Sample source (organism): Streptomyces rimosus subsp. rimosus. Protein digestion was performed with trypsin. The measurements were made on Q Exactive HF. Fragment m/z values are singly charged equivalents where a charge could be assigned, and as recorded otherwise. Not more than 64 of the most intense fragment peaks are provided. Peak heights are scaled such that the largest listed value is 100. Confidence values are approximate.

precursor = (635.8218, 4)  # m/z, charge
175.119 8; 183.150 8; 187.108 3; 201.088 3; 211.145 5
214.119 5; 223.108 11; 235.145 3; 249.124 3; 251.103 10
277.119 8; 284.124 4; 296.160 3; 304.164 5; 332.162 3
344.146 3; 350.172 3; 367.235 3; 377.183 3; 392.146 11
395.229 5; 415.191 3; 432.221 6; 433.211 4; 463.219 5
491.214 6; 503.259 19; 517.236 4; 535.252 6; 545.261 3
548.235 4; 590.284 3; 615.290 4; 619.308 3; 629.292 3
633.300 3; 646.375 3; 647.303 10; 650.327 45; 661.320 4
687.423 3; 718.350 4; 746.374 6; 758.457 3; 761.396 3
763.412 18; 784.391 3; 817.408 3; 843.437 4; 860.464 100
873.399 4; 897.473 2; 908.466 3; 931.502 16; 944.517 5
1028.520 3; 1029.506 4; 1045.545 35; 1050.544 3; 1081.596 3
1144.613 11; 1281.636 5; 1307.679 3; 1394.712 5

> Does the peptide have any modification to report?
No.

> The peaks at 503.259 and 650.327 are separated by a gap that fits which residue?
Peak-to-peak difference 147.068; matches phenylalanine (F), residue mass 147.068.

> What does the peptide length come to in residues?
The peptide has 23 residues.

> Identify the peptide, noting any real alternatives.
GVFEDVVAETVSYVNAPLFAQER
Posterior probability: 99%

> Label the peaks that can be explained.
  175.119 y1
  183.150 internal PL-28
  187.108 internal VS
  201.088 internal AE
  211.145 internal PL
  214.119 internal VN
  223.108 internal SY-28
  249.124 internal FE-28
  251.103 internal SY
  277.119 internal FE
  304.164 b3
  332.162 internal VSY-18
  344.146 internal EDV
  350.172 internal VSY
  377.183 internal YVN
  392.146 internal FED
  432.221 y3
  433.211 b4
  491.214 internal VFED
  503.259 y4
  548.235 b5
  619.308 a6
  629.292 b6-18
  633.300 y5-17
  647.303 b6
  650.327 y5
  746.374 b7
  763.412 y6
  817.408 b8
  843.437 y7-17
  860.464 y7
  931.502 y8
  1028.520 y9-17
  1045.545 y9
  1144.613 y10
  1307.679 y11
  1394.712 y12

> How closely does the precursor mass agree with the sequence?
A theoretical m/z of 635.8221 puts the error at -0.5 ppm.

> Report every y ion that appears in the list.
y1, y3, y4, y5, y6, y7, y8, y9, y10, y11 and y12.

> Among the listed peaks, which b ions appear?
b3, b4, b5, b6, b7 and b8.

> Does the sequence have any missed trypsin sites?
None present.